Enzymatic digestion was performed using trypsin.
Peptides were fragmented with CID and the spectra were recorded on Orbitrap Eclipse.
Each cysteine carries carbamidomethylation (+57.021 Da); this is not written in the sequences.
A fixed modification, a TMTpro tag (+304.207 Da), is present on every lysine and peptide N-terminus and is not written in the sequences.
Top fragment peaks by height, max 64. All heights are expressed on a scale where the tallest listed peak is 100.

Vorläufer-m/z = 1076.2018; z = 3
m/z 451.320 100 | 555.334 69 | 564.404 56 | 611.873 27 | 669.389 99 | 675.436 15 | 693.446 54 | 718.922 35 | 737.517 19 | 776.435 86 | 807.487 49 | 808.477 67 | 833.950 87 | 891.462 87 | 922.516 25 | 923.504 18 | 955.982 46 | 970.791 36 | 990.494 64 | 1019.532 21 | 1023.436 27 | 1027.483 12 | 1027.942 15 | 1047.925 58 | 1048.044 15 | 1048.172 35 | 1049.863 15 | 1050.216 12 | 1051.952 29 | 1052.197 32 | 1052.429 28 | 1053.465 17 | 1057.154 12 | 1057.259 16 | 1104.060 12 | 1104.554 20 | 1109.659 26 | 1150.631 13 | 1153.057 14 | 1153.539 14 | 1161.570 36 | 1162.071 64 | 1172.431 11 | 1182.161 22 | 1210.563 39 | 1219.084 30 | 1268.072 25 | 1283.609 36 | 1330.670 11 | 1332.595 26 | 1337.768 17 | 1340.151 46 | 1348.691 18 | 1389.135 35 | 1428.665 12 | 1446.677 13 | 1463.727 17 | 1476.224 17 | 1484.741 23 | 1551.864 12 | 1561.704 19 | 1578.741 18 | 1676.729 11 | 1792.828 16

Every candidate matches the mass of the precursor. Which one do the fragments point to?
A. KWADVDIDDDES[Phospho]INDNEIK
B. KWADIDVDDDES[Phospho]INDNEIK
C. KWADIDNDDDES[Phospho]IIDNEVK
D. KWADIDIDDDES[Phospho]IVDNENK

B.

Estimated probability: 99%
Peak labels: 451.320 [y1], 555.334 [b4^2+], 564.404 [y2], 611.873 [b5^2+], 669.389 [b6^2+], 675.436 [y3-H2O], 693.446 [y3], 718.922 [b7^2+], 737.517 [b1], 776.435 [b8^2+], 807.487 [y4], 833.950 [b9^2+], 891.462 [b10^2+], 922.516 [y5], 955.982 [b11^2+], 990.494 [b12-H3PO4^2+], 1019.532 [y6-NH3], 1104.060 [b14-H3PO4^2+], 1104.554 [b14-H3PO4^2+ iso1], 1109.659 [b4], 1153.057 [b14^2+], 1161.570 [b15-H3PO4^2+], 1162.071 [b15-H3PO4^2+ iso1], 1210.563 [b15^2+], 1337.768 [b6], 1428.665 [y9-NH3], 1551.864 [b8]